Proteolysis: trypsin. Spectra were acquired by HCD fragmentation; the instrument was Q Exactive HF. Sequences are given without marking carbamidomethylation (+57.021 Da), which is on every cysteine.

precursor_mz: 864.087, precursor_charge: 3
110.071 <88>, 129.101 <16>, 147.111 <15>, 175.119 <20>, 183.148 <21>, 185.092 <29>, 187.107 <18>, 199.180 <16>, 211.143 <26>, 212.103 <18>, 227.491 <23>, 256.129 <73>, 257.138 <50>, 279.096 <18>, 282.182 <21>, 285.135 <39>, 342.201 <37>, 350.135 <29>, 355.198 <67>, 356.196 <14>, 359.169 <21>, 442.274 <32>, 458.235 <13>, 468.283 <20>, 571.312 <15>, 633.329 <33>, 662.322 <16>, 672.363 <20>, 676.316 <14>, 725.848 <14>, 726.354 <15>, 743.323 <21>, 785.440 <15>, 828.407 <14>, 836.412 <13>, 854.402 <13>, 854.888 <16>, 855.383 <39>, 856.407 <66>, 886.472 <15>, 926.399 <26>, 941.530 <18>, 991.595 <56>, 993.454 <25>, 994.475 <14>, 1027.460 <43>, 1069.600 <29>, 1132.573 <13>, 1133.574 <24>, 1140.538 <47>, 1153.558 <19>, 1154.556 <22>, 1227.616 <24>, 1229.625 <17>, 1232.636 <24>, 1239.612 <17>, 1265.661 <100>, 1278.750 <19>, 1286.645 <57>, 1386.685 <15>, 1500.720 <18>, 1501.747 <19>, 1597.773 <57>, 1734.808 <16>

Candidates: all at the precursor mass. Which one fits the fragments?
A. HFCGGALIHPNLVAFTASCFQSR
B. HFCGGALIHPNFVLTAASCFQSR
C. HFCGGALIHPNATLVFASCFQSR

Answer: B
b and y ions matched in the spectrum: 11 for A, 17 for B and 11 for C.

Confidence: 99%
Assigned peaks: 110.07 = immonium H, 856.41 = b8, 1597.77 = y14, 257.14 = a2, 1140.54 = y10, 1027.46 = y9, 855.38 = y7, 285.14 = b2, 926.40 = y8, 993.45 = b9, 359.17 = int. PNF, 743.32 = b7, 175.12 = y1, 1153.56 = y21^2, 1500.72 = y13, 1239.61 = y11, 1734.81 = y15, 726.35 = b13^2 isotope, 1386.69 = y12, 725.85 = b13^2, 676.32 = b12^2, 458.24 = int. PNFV